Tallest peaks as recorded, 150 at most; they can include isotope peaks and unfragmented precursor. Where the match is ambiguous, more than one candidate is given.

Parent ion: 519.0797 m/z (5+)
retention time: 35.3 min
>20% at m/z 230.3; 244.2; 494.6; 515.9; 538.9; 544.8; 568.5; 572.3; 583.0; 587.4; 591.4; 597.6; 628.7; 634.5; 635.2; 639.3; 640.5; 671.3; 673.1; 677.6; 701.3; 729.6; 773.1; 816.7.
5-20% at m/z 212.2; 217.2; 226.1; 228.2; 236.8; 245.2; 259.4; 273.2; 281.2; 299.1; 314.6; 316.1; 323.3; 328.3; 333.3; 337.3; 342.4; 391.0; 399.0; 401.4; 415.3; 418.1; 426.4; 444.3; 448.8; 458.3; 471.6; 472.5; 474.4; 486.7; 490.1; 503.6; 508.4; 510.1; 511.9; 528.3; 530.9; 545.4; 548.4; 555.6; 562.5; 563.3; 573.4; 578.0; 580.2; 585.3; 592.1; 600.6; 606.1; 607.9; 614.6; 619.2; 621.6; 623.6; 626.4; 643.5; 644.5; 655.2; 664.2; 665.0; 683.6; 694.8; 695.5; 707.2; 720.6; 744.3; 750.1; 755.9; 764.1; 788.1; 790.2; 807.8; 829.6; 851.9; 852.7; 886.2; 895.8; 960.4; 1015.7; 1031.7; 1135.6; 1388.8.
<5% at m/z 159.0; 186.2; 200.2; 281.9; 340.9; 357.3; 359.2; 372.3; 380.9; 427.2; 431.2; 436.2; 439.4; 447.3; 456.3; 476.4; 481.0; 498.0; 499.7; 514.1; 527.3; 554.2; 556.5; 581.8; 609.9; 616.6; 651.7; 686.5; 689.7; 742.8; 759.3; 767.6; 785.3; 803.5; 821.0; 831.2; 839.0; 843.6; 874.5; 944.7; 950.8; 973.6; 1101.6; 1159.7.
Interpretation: TKPFAQESASSLGKQSDKETVKPK (prob. 99%)
PTMs: none
Theoretical neutral mass: 2590.3602 Da
Matched intensity: 35%
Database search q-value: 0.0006
From protein: Ankyrin-3 isoform X1 (ANK3, A0ABM5G0R0)
Position in protein: 4240-4263
Residues the ladder does not order: T1-K2, F4-A5, L12-K14, Q15-D17, T20-V21, P23-K24
Annotated peaks: y2-H2O (226.1); b2 (230.3); y2 (244.2); a3 (299.1); b6++ (337.3); y3 (372.3); y7++ (415.3); y13+++ (486.7); b5-NH3 (528.3); y15+++ (544.8); b5 (545.4); y16+++ (568.5); y5 (572.3); y5 isotope (573.4); y17+++ (597.6); y18+++ (640.5); y11++ or b13-NH3++ (644.5); y12++ or b6 (673.1); y6 (701.3); y13++ (729.6); y21+++ (755.9); y14++ (773.1); y15++ (816.7); y7 (829.6); y16++ (851.9); y17++ (895.8); b9 (960.4); y10 (1159.7)

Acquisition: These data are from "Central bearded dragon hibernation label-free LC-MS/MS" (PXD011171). Sample from Pogona vitticeps. Digestion protease: trypsin. The mass spectrometer used for acquisition was Orbitrap Fusion Lumos. Low-resolution MS/MS; allow 0.5 m/z on fragment masses.